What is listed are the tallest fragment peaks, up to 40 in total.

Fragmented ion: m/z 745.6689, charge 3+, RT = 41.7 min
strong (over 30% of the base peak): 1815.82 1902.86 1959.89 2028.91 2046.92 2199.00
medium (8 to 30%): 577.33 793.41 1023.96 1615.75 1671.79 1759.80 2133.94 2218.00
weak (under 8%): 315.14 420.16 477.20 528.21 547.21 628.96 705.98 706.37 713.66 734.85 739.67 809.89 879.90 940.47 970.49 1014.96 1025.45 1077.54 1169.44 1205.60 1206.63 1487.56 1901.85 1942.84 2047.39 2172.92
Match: TSSGSGSGFFDQHFSQ(deam)PFSVK
Assignment confidence: very strong
Modified residues: deamidation on Q16
Chemical formula: C100H139N25O34
Intensity explained: 75%
Cleavages seen: 13 of 20
Precursor neutral mass: 2233.985 Da
Stretches of unproven order: G8-D11, P17-K21
Fragment ions: y19+ 2046.92 | y18+ 1959.89 | y16+ 1815.82 | y19-H2O+ 2028.91 | y17+ 1902.86 | y20+ 2133.94 | y14+ 1671.79 | y19++ 1023.96 | y5+ 577.33 | y7+ 793.41 | y9+ 1077.54 | parent-H2O+++ 739.67 | y19-H2O++ 1014.96 | y10+ 1205.60 | y18-NH3+ 1942.84 | b4-H2O+ 315.14 | y6+ 706.37 | y8+ 940.47 | b6+ 477.20 | y15++ 879.90

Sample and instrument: The sample comes from Flavobacterium johnsoniae. Protease for the digest: trypsin. Acquisition was done on timsTOF Pro.